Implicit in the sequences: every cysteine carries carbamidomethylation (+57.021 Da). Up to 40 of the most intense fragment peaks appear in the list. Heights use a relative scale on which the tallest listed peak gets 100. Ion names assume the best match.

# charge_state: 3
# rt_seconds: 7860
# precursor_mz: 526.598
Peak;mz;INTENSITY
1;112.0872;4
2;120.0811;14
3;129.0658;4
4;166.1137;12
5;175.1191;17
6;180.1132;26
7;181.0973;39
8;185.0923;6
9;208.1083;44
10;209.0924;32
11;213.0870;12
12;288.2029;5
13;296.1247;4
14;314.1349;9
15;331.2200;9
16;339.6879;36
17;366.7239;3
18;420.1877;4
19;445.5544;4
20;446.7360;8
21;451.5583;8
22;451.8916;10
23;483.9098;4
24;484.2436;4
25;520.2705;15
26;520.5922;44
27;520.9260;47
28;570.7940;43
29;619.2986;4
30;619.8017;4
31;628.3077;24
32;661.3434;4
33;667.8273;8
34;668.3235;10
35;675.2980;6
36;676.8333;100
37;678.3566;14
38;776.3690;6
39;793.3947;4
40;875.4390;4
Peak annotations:
676.8333: y11 2+
520.9260: p-H2O 3+ iso1
208.1083: b2-H2O
520.5922: p-H2O 3+
570.7940: y9 2+
339.6879: y5 2+
209.0924: b2-NH3
628.3077: y10 2+
175.1191: y1
520.2705: y8 2+
120.0811: Imm-F
213.0870: int(PD)
166.1137: y2 2+
451.8916: y11 3+ iso1
668.3235: y11-NH3 2+
331.2200: y2
314.1349: int(PDT)
667.8273: y11-H2O 2+
451.5583: y11 3+
446.7360: y7 2+
776.3690: y6-NH3
185.0923: int(PD-CO)
675.2980: int(PDTFVD)
619.8017: y10-H2O 2+ iso1
619.2986: y10-H2O 2+
484.2436: y12 3+ iso1
661.3434: y5-NH3
296.1247: int(PDT-H2O)
112.0872: Imm-R-NH3
875.4390: y7-NH3
420.1877: b4-H2O
483.9098: y12 3+
793.3947: y6
Top candidate: QPPDTFVDAFERR - 0.99
Mods: none | Elemental formula: C70H104N20O22 | Bond coverage: 10 of 12 | Source protein: Long-chain fatty acid transport protein 5 (SLC27A5, Q9Y2P5) | Neutral mass: 1576.772 Da | Residues the ladder does not order: A9-E11

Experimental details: The sample was taken from Homo sapiens. Sample conditions: method: Q Exactive, LC-MS/MS. Digestion: trypsin. Fragmentation method: HCD.